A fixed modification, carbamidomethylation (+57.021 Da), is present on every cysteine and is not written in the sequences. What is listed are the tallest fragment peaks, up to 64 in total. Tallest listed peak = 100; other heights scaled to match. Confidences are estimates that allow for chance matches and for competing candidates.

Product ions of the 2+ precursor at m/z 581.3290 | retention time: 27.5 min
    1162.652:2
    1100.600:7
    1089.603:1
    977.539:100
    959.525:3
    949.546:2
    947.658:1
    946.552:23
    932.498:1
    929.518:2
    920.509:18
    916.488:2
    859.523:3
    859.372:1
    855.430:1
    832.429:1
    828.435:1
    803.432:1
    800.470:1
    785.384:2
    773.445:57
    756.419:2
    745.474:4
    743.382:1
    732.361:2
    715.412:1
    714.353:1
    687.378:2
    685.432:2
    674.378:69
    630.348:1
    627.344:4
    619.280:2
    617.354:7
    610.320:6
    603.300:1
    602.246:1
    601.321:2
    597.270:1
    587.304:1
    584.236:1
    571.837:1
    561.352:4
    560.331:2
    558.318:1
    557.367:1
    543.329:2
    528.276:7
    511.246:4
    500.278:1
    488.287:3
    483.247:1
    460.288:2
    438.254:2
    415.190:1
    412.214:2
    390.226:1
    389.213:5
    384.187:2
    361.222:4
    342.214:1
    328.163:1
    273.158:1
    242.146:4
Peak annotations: 242.146 is b3 | 361.222 is a4 | 389.213 is b4 | 460.288 is a5 | 488.287 is b5 | 560.331 is y5 | 617.354 is y6 | 674.378 is y7 | 756.419 is y8-NH3 | 773.445 is y8 | 785.384 is b9-H2O | 916.488 is b10 | 920.509 is y9 | 959.525 is y10-H2O | 977.539 is y10
Interpretation: AIGFVGGSNLVK (99%)
PTMs: none
Elemental formula: C53H88N14O15
Precursor error: -10.2 ppm
Bonds covered: 7 of 11
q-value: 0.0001
Cleavage: one end was not made by the enzyme
Order not fixed by the main ion series: A1-I2, S8-L10, V11-K12

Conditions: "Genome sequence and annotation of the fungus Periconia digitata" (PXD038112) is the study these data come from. organism=Periconia digitata. Conditions of this sample: strain: Y3 (CNCM I-4278); material: mycelium. Cleavage enzyme: trypsin. Data acquired on timsTOF Pro.